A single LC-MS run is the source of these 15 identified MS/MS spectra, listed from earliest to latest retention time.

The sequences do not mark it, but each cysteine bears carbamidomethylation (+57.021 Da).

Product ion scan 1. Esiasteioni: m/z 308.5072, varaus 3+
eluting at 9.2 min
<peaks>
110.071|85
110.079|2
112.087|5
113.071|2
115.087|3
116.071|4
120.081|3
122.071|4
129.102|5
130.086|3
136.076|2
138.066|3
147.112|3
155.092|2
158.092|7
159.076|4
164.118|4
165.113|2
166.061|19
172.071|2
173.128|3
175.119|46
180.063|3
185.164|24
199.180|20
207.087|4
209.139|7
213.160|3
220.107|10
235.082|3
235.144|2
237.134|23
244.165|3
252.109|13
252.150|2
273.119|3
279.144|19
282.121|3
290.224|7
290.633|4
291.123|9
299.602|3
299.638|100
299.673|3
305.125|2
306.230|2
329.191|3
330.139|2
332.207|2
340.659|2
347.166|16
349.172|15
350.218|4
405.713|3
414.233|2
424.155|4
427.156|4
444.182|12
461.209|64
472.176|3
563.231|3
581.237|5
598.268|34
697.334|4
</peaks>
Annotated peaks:
* 110.071 = imm(H)
* 112.087 = imm(R-NH3)
* 158.092 = y1-NH3
* 172.071 = internal-NG
* 175.119 = y1
* 185.164 = internal-IV-CO
* 199.180 = a2
* 209.139 = internal-VH-CO
* 213.160 = internal-IV
* 237.134 = internal-VH
* 252.109 = internal-HN
* 273.119 = y2-NH3
* 290.633 = y5-H2O^2
* 291.123 = y5-NH3^2
* 299.638 = y5^2
* 330.139 = y3-NH3
* 340.659 = y6-NH3^2
* 347.166 = y3
* 349.172 = y6^2
* 350.218 = internal-IVH
* 405.713 = y7^2
* 424.155 = internal-HNGD
* 444.182 = y4-NH3
* 461.209 = y4
* 581.237 = y5-NH3
* 598.268 = y5
* 697.334 = y6
Plausible peptides:
- IIVHNGDR (99%)
Calculated monoisotopic mass: 922.4985 Da | Explained intensity: 77% | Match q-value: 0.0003 | Protein: L8 (DASC09_048840, A0AAV5QSU0) | Observed mass: 922.500 Da

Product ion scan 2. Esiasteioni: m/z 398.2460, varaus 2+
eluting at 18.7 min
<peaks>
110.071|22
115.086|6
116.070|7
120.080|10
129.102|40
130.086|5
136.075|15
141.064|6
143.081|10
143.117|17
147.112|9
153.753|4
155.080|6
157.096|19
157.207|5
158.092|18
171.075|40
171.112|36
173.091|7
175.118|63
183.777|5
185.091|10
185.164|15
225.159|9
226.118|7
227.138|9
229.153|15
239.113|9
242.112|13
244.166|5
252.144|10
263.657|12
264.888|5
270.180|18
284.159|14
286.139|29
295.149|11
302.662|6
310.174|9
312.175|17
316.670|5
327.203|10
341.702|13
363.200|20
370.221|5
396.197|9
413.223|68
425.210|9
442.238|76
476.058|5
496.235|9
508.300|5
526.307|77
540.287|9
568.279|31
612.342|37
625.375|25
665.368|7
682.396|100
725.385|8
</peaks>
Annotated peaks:
* 110.071 = imm(H)
* 129.102 = internal-GV-CO
* 143.117 = a2
* 157.096 = internal-GV
* 158.092 = y1-NH3
* 171.112 = b2
* 175.118 = y1
* 239.113 = internal-TH
* 263.657 = y4^2
* 270.180 = b3
* 295.149 = y2-NH3
* 312.175 = y2
* 341.702 = y6^2
* 396.197 = y3-NH3
* 413.223 = y3
* 508.300 = y4-H2O
* 526.307 = y4
* 625.375 = y5
* 665.368 = y6-NH3
* 682.396 = y6
Plausible peptides:
- IGVITHR (99%)
Calculated monoisotopic mass: 794.4763 Da | Explained intensity: 53% | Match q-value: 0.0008 | Protein: 40S ribosomal protein S4 (DASC09_021130, A0AAV5QIW6) | Observed mass: 794.477 Da

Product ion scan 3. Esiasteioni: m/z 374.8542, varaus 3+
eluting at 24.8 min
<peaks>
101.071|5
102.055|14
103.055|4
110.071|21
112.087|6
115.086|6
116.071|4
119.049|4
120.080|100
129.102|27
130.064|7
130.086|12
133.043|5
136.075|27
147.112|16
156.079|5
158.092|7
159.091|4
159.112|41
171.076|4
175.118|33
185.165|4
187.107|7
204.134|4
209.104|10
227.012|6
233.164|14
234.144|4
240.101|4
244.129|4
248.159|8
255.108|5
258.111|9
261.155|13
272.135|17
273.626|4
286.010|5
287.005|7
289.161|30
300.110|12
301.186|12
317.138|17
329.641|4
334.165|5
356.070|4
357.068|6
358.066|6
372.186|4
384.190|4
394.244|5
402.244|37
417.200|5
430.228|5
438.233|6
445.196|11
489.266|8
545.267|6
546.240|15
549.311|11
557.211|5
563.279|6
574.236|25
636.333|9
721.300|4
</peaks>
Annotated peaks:
* 101.071 = imm(Q)
* 102.055 = imm(E)
* 112.087 = imm(R-NH3)
* 120.080 = imm(F)
* 133.043 = a1
* 158.092 = y1-NH3
* 175.118 = y1
* 272.135 = y2-NH3
* 289.161 = y2
* 300.110 = b2-NH3
* 317.138 = b2
* 402.244 = y3
* 417.200 = a3
* 445.196 = b3
* 546.240 = a4
* 549.311 = y4
* 557.211 = b4-NH3
* 574.236 = b4
* 721.300 = b5
Plausible peptides:
- CRQEFLNR (99%)
Calculated monoisotopic mass: 1121.5400 Da | Explained intensity: 49% | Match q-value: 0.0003 | Protein: Ribosomal 60S subunit protein L21A (DASC09_054560, A0AAV5QUA8) | Observed mass: 1121.541 Da

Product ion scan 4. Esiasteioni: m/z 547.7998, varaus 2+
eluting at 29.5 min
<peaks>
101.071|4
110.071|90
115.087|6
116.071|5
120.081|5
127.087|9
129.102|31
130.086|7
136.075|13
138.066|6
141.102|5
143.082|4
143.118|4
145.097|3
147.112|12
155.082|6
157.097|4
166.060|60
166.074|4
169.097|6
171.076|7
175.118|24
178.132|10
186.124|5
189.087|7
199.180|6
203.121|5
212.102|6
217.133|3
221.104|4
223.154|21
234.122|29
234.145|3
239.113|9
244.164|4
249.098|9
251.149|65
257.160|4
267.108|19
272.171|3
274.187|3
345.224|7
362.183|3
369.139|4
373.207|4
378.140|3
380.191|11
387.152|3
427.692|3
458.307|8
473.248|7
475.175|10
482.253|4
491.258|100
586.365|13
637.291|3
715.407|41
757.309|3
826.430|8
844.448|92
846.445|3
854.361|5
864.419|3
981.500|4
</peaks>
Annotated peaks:
* 101.071 = imm(Q)
* 110.071 = imm(H)
* 175.118 = y1
* 223.154 = a2
* 239.113 = internal-HE-CO
* 249.098 = internal-HE-H2O
* 251.149 = b2
* 257.160 = y2-NH3
* 267.108 = internal-HE
* 274.187 = y2
* 345.224 = y3
* 362.183 = b3-H2O
* 369.139 = internal-EEQ-H2O
* 380.191 = b3
* 387.152 = internal-EEQ
* 458.307 = y4
* 482.253 = y8-H2O^2
* 491.258 = y8^2
* 586.365 = y5
* 637.291 = b5
* 715.407 = y6
* 844.448 = y7
* 981.500 = y8
Plausible peptides:
- IHEEQLAVR (99%)
Calculated monoisotopic mass: 1093.5880 Da | Explained intensity: 62% | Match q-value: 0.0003 | Protein: C-22 sterol desaturase ERG5 (DASC09_054930, A0AAV5QTV5) | Observed mass: 1093.585 Da

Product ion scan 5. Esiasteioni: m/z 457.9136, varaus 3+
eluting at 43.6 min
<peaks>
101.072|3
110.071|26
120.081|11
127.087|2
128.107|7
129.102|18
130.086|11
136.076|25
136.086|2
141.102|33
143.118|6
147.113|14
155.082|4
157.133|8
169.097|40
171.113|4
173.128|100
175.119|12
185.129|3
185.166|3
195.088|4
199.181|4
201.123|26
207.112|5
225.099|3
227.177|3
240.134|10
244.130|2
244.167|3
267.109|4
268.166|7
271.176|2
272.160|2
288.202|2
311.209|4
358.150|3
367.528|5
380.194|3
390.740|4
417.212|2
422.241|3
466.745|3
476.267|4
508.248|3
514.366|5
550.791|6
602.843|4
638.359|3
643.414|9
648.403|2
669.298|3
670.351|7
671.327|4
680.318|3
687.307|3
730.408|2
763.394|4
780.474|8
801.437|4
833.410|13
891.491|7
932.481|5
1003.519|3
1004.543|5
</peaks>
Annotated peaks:
* 110.071 = imm(H)
* 129.102 = y1-H2O
* 130.086 = y1-NH3
* 136.076 = imm(Y)
* 141.102 = internal-AP-CO
* 143.118 = internal-AV-CO
* 147.113 = y1
* 157.133 = internal-IA-CO
* 169.097 = internal-AP
* 171.113 = internal-AV
* 173.128 = a2
* 185.129 = internal-IA
* 195.088 = internal-GH
* 201.123 = b2
* 240.134 = internal-APA
* 244.167 = a3
* 267.109 = internal-HE
* 268.166 = internal-PAV
* 272.160 = b3
* 358.150 = internal-YGH
* 367.528 = y10^3
* 417.212 = y7^2
* 422.241 = b5-H2O
* 466.745 = y8^2
* 476.267 = y4
* 550.791 = y10^2
* 670.351 = y6
* 833.410 = y7
* 932.481 = y8
* 1003.519 = y9
Plausible peptides:
- SIAPAVYGHETVK (99%)
Calculated monoisotopic mass: 1370.7194 Da | Explained intensity: 73% | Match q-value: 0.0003 | Protein: DNA replication licensing factor MCM6 (DASC09_033540, A0AAV5QNJ9) | Observed mass: 1370.719 Da

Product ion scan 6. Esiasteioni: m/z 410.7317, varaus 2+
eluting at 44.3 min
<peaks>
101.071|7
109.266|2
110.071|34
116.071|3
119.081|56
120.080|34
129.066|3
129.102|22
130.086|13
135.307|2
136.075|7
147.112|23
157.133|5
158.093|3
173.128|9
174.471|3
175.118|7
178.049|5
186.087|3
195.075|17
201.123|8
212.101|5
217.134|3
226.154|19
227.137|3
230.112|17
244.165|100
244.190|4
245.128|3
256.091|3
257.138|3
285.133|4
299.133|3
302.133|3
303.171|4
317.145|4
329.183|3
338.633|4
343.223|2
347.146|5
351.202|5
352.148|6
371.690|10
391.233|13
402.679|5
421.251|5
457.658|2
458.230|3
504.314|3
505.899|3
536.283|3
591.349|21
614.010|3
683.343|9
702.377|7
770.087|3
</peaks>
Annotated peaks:
* 101.071 = imm(Q)
* 120.080 = imm(F)
* 129.102 = y1-H2O
* 130.086 = y1-NH3
* 147.112 = y1
* 173.128 = internal-SL-CO
* 201.123 = internal-SL
* 212.101 = b2-H2O
* 217.134 = internal-FP-CO
* 226.154 = y2-H2O
* 227.137 = y2-NH3
* 230.112 = b2
* 244.165 = y2
* 245.128 = internal-FP
* 299.133 = b3-H2O
* 317.145 = b3
* 329.183 = internal-QSL
* 351.202 = y6-H2O^2
* 391.233 = y3
* 504.314 = y4
* 591.349 = y5
* 702.377 = y6-NH3
Plausible peptides:
- TQSLFPK (99%)
Calculated monoisotopic mass: 819.4491 Da | Explained intensity: 58% | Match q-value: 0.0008 | Protein: D-arabinitol 2-dehydrogenase [ribulose-forming] (DASC09_033790, A0AAV5QMT1) | Observed mass: 819.449 Da

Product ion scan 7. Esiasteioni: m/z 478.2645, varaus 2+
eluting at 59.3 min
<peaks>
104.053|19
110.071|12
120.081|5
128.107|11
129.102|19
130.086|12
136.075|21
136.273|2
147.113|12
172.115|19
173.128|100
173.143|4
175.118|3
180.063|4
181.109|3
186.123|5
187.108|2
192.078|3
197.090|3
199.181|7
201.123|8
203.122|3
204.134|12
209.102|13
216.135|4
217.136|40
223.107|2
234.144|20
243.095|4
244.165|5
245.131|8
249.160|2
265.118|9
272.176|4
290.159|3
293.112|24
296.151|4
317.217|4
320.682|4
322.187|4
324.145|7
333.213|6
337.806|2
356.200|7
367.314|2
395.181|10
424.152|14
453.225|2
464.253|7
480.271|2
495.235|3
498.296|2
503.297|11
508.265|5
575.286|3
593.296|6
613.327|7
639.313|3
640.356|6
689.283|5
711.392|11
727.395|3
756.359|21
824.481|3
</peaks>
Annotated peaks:
* 104.053 = imm(M)
* 110.071 = imm(H)
* 129.102 = y1-H2O
* 130.086 = y1-NH3
* 147.113 = y1
* 186.123 = y2-H2O
* 187.108 = y2-NH3
* 204.134 = y2
* 217.136 = a2
* 245.131 = b2
* 317.217 = y3
* 320.682 = y5^2
* 322.187 = internal-IAH
* 356.200 = y6^2
* 395.181 = internal-AHW
* 453.225 = b4
* 503.297 = y4
* 508.265 = internal-IAHW
* 640.356 = y5
* 711.392 = y6
* 824.481 = y7
Plausible peptides:
- MIAHWLGK (99%)
Calculated monoisotopic mass: 954.5109 Da | Explained intensity: 35% | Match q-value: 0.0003 | Protein: Aminopeptidase (DASC09_049120, A0AAV5QRS4) | Observed mass: 954.514 Da

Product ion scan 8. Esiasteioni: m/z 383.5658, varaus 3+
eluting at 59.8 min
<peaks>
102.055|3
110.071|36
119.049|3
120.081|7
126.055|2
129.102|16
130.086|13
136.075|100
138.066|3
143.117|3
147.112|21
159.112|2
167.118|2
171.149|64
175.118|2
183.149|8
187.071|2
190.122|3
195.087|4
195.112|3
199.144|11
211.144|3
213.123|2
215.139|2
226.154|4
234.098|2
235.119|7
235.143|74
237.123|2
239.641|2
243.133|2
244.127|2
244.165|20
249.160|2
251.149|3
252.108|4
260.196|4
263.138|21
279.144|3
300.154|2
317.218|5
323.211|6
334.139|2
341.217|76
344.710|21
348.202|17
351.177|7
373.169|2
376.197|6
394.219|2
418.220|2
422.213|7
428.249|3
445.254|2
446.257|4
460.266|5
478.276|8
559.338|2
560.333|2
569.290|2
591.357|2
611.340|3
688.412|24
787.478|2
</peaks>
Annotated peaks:
* 110.071 = imm(H)
* 129.102 = y1-H2O
* 130.086 = y1-NH3
* 136.075 = imm(Y)
* 147.112 = y1
* 167.118 = internal-PP-CO
* 171.149 = a2
* 183.149 = internal-PL-CO
* 195.112 = internal-PP
* 199.144 = b2
* 211.144 = internal-PL
* 226.154 = y2-H2O
* 235.119 = internal-HP
* 235.143 = internal-VY-CO
* 239.641 = y4^2
* 244.165 = y2
* 251.149 = internal-LH
* 263.138 = internal-VY
* 341.217 = y3
* 344.710 = y6^2
* 348.202 = internal-PLH
* 445.254 = internal-PLHP
* 460.266 = y4-H2O
* 478.276 = y4
* 591.357 = y5
* 688.412 = y6
* 787.478 = y7
Plausible peptides:
- VVYVPLHPPK (99%)
Calculated monoisotopic mass: 1147.6754 Da | Explained intensity: 83% | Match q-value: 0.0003 | Protein: Kynurenine--oxoglutarate transaminase (DASC09_026530, A0AAV5QKE3) | Observed mass: 1147.676 Da

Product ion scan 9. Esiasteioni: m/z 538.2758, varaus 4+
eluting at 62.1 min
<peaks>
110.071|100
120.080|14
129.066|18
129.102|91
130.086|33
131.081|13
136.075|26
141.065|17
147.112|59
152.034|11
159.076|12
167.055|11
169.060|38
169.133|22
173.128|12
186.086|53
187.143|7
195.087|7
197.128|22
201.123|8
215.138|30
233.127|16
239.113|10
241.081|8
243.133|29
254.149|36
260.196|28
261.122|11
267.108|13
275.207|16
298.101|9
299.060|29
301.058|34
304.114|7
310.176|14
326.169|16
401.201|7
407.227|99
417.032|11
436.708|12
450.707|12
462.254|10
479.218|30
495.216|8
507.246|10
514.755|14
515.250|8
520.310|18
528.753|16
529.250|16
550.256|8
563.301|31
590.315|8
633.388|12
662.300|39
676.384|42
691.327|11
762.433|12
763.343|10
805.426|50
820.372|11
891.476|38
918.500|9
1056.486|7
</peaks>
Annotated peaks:
* 110.071 = imm(H)
* 120.080 = imm(F)
* 129.102 = y1-H2O
* 130.086 = y1-NH3
* 147.112 = y1
* 254.149 = internal-GVP
* 275.207 = y2
* 326.169 = internal-PVE
* 450.707 = b7^2
* 479.218 = b8^2
* 495.216 = internal-VEHE
* 528.753 = b9^2
* 529.250 = b9^2 iso1
* 662.300 = b5
* 691.327 = b12^2
* 763.343 = b6
* 1056.486 = b9
Plausible peptides:
- RFGWDTHGVPVEHEIDKK (90%)
Calculated monoisotopic mass: 2149.0705 Da | Explained intensity: 36% | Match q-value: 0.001 | Protein: Isoleucine--tRNA ligase, cytoplasmic (DASC09_033390, A0AAV5QNI8) | Observed mass: 2149.074 Da

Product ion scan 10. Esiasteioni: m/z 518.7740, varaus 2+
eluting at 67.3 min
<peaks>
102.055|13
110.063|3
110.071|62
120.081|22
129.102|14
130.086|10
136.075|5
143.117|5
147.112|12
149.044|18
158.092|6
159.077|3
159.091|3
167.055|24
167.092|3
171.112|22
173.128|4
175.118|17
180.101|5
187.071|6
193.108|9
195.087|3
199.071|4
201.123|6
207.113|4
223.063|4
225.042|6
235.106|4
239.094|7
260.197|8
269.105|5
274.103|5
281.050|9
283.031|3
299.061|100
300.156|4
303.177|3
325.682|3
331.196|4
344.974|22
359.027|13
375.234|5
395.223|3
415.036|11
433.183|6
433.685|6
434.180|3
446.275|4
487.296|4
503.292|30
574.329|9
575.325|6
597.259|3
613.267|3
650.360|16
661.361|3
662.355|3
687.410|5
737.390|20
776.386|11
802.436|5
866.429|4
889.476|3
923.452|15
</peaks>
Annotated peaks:
* 102.055 = imm(E)
* 120.081 = imm(F)
* 143.117 = a2
* 158.092 = y1-NH3
* 171.112 = b2
* 175.118 = y1
* 274.103 = internal-GES
* 300.156 = b3
* 325.682 = y6^2
* 375.234 = y3
* 446.275 = y4
* 503.292 = y5
* 650.360 = y6
* 737.390 = y7
* 866.429 = y8
* 923.452 = y9
Plausible peptides:
- LGESFGASLR (99%)
Calculated monoisotopic mass: 1035.5349 Da | Explained intensity: 29% | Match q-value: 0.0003 | Protein: Large ribosomal subunit protein mL44 (DASC09_051150, A0AAV5QUB6) | Observed mass: 1035.533 Da

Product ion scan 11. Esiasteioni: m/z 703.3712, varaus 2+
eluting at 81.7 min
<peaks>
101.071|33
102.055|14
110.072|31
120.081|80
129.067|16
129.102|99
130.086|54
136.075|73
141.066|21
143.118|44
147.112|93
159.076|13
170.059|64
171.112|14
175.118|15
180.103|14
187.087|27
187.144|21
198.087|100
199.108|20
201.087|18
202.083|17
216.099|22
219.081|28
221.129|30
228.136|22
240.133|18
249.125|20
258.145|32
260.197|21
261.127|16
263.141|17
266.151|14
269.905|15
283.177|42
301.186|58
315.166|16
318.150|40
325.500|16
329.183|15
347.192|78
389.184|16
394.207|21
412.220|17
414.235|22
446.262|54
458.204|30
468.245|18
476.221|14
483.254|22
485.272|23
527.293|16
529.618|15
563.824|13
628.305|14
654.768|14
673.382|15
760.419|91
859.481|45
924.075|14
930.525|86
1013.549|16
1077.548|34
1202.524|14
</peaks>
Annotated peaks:
* 102.055 = imm(E)
* 129.102 = y1-H2O
* 130.086 = y1-NH3
* 141.066 = b2-H2O
* 143.118 = internal-GL-CO
* 147.112 = y1
* 159.076 = b2
* 171.112 = internal-GL
* 198.087 = b3-H2O
* 201.087 = internal-AE
* 202.083 = internal-SN
* 216.099 = b3
* 219.081 = internal-M[Oxidation]A
* 228.136 = internal-NI
* 258.145 = y2-H2O
* 261.127 = internal-LM[Oxidation]
* 301.186 = a4
* 315.166 = internal-SNI
* 318.150 = internal-GLM[Oxidation]
* 329.183 = b4
* 347.192 = y3
* 389.184 = internal-GLM[Oxidation]A
* 412.220 = b5-CH4SO
* 414.235 = internal-VSNI
* 446.262 = y4
* 458.204 = b5-H2O
* 476.221 = b5
* 483.254 = b6-CH4SO
* 628.305 = b7-H2O
* 673.382 = y6
* 760.419 = y7
* 859.481 = y8
* 930.525 = y9
* 1077.548 = y10
Plausible peptides:
- GTGLM[Oxidation]AVSNIVAEK (99%)
Calculated monoisotopic mass: 1404.7283 Da | Explained intensity: 63% | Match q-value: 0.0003 | Protein: Fatty acid synthase subunit alpha (DASC09_027220, A0AAV5QKT0) | Observed mass: 1404.728 Da

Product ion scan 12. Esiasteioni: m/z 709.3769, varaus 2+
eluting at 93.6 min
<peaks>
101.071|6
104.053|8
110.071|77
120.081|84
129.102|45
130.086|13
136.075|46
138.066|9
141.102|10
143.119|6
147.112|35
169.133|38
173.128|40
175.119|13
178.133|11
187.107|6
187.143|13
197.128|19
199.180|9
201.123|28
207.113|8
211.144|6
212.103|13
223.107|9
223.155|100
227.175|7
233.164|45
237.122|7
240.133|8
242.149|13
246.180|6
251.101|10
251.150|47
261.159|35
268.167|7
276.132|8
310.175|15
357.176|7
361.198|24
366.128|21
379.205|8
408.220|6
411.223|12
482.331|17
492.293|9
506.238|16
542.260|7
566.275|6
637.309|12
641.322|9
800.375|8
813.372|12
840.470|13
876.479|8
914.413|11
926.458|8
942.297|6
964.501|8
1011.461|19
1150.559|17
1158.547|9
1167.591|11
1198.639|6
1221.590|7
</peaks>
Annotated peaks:
* 101.071 = imm(Q)
* 104.053 = imm(M)
* 110.071 = imm(H)
* 129.102 = y1-H2O
* 130.086 = y1-NH3
* 136.075 = imm(Y)
* 147.112 = y1
* 199.180 = internal-LL-CO
* 223.155 = a2
* 227.175 = internal-LL
* 242.149 = internal-IQ
* 251.150 = b2
* 310.175 = y2
* 361.198 = b3-H2O
* 379.205 = b3
* 411.223 = y3
* 492.293 = b4
* 542.260 = y4
* 641.322 = y5
* 813.372 = y7
* 876.479 = b8
* 926.458 = y8
* 1150.559 = y10-NH3
* 1167.591 = y10
Plausible peptides:
- HIQLLGDVMTYK (99%)
Calculated monoisotopic mass: 1416.7435 Da | Explained intensity: 47% | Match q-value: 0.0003 | Protein: DNA-directed RNA polymerase subunit (DASC09_014310, A0AAV5QHE5) | Observed mass: 1416.739 Da

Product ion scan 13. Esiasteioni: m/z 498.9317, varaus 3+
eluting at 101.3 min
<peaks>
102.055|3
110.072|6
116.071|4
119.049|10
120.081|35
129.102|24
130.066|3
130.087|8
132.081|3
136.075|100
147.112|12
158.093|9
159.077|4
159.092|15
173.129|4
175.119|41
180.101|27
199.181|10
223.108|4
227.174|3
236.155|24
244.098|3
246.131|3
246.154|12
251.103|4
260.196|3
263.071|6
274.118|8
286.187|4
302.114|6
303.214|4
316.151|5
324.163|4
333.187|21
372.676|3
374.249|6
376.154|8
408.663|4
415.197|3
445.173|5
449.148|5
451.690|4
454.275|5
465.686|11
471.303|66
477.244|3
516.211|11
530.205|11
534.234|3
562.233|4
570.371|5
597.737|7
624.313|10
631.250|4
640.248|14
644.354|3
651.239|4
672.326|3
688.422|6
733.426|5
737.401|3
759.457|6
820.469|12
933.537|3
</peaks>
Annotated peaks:
* 136.075 = imm(Y)
* 158.093 = y1-NH3
* 159.092 = imm(W)
* 175.119 = y1
* 223.108 = internal-SY-CO
* 236.155 = y4^2
* 251.103 = internal-SY
* 263.071 = internal-M[Oxidation]D
* 274.118 = internal-DW-CO
* 286.187 = y2-NH3
* 302.114 = internal-DW
* 303.214 = y2
* 374.249 = y3
* 376.154 = b3
* 415.197 = internal-DWL
* 449.148 = internal-M[Oxidation]DW
* 454.275 = y4-NH3
* 471.303 = y4
* 534.234 = a4
* 562.233 = b4
* 570.371 = y5
* 733.426 = y6
* 820.469 = y7
* 933.537 = y8
Plausible peptides:
- IM[Oxidation]DWLSYVPAKR (99%)
Calculated monoisotopic mass: 1493.7701 Da | Explained intensity: 52% | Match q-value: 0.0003 | Protein: Acetyl-CoA carboxylase (DASC09_011690, A0AAV5QGQ6) | Observed mass: 1493.773 Da

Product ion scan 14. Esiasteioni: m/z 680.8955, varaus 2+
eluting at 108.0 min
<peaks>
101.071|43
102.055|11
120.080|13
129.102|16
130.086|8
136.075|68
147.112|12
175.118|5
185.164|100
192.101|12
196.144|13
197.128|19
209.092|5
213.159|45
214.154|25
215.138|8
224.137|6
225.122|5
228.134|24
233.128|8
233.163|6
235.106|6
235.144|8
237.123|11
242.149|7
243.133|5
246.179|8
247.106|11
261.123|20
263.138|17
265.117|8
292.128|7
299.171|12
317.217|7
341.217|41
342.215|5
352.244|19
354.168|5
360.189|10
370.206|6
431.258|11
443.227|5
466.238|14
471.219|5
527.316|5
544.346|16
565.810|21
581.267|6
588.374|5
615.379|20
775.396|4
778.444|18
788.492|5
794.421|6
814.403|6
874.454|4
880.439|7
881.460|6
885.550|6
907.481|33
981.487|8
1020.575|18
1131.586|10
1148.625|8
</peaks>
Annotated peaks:
* 101.071 = imm(Q)
* 102.055 = imm(E)
* 129.102 = y1-H2O
* 130.086 = y1-NH3
* 136.075 = imm(Y)
* 147.112 = y1
* 185.164 = a2
* 213.159 = b2
* 214.154 = internal-QI-CO
* 215.138 = internal-IE-CO
* 225.122 = internal-IE-H2O
* 228.134 = internal-VQ
* 235.106 = internal-YA
* 242.149 = internal-QI
* 243.133 = internal-IE
* 246.179 = y2
* 299.171 = internal-ALN
* 317.217 = y3
* 341.217 = b3
* 370.206 = internal-ALNA
* 431.258 = y4
* 527.316 = y5-NH3
* 544.346 = y5
* 565.810 = y10-H2O^2
* 615.379 = y6
* 778.444 = y7
* 907.481 = y8
* 1020.575 = y9
* 1131.586 = y10-NH3
* 1148.625 = y10
Plausible peptides:
- LVQIEYALNAVK (99%)
Calculated monoisotopic mass: 1359.7762 Da | Explained intensity: 68% | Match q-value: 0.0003 | Protein: Proteasome core particle subunit alpha 2 (DASC09_019060, A0AAV5QIS3) | Observed mass: 1359.776 Da

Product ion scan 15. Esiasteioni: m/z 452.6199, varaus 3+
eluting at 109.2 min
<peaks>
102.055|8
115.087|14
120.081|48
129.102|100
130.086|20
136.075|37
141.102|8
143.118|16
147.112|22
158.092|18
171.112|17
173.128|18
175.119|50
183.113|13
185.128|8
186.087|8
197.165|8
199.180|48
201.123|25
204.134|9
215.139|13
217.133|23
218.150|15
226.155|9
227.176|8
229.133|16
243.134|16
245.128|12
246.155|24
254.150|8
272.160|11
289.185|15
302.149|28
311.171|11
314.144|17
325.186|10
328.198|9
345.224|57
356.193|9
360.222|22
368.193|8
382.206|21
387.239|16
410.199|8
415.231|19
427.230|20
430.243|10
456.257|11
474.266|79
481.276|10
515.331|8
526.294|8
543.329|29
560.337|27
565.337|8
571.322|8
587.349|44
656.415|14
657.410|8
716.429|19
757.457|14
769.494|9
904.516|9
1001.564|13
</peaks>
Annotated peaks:
* 102.055 = imm(E)
* 120.081 = imm(F)
* 158.092 = y1-NH3
* 175.119 = y1
* 199.180 = a2
* 218.150 = b4-NH3^2
* 227.176 = b2
* 229.133 = y2-NH3
* 246.155 = y2
* 302.149 = internal-PFG
* 328.198 = y3-NH3
* 345.224 = y3
* 415.231 = internal-PFGI
* 430.243 = internal-KPFG
* 456.257 = y4-H2O
* 474.266 = y4
* 565.337 = y10^2
* 587.349 = y5
* 656.415 = b6
* 757.457 = y7
* 769.494 = b7
* 904.516 = y8
* 1001.564 = y9
Plausible peptides:
- LIKPFGILEVAR (99%)
Calculated monoisotopic mass: 1354.8337 Da | Explained intensity: 45% | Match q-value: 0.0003 | Protein: Acetolactate synthase regulatory subunit (DASC09_028510, A0AAV5QLK4) | Observed mass: 1354.838 Da

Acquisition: Origin (species): Saccharomycopsis capsularis. The study asks whether the conserved tRNA-Leu(CAG) gene in Saccharomycopsis yeasts causes CUG codons to be translated as leucine, particularly during sporulation. This dataset profiles the proteome of vegetatively grown S. capsularis CBS7262. One sample was analysed as a fractionated digest and as a whole cell lysate, to check CUG codon translation by mass spectrometry. Cells scraped from YPD agar; Preomics iST lysis, LysC/trypsin digestion, optional iST column fractionation; C18 nanoLC (60 min for fractions, 180 min for whole lysate) on Q Exactive, DDA top-12 HCD. Experimental condition: strain: CBS7262; material: cells; time: vegetative growth, 3 days; medium: YPD agar. The digestion used trypsin. Recorded with HCD fragmentation (instrument: Q Exactive).